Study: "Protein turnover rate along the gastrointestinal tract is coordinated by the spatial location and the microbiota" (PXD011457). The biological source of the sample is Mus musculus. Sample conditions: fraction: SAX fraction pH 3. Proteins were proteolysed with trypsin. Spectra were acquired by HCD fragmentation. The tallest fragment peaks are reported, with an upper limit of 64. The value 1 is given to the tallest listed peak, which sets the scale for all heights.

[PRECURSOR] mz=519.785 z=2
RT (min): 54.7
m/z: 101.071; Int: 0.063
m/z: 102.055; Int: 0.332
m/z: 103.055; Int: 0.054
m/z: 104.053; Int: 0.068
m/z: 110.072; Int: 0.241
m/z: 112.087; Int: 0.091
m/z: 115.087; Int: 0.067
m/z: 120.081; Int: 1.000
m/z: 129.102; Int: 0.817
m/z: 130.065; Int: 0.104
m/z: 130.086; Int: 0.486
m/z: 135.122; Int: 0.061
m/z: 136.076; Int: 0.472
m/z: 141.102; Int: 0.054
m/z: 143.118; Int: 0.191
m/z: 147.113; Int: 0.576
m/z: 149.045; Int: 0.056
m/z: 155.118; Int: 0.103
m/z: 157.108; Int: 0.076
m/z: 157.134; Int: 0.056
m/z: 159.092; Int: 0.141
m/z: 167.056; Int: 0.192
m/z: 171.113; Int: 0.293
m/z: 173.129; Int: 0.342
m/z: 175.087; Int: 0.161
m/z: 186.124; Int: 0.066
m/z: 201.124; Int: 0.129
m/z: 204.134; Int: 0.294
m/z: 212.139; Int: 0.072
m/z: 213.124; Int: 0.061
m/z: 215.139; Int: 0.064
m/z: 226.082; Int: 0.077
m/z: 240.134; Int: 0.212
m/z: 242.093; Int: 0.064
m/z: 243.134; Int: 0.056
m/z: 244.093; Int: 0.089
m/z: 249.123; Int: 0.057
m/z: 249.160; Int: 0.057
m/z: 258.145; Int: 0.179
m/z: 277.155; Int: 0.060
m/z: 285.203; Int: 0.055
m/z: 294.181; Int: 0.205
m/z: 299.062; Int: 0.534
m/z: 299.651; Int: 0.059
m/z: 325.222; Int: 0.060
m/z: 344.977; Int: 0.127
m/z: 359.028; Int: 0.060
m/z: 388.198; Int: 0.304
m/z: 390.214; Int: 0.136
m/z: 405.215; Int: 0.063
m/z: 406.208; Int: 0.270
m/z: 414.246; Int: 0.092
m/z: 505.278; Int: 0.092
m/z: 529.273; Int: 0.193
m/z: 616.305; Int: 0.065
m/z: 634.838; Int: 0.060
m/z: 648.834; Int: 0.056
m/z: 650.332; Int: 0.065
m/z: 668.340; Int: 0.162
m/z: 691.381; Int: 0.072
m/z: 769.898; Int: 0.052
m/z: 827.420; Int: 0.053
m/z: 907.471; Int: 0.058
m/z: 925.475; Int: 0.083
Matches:
  KEFNPYLK: high
Formula: C50H75N11O13; Intensity explained: 40%; Protein's organism: Mus musculus; Measured neutral mass: 1037.555 Da
Fragment matches:
  120.081 immonium F
  129.102 y1-H2O
  147.113 y1
  130.086 y1-NH3
  136.076 immonium Y
  102.055 immonium E
  240.134 b2-H2O
  258.145 b2
  616.305 b5
  405.215 b3
  299.651 b5-H2O²⁺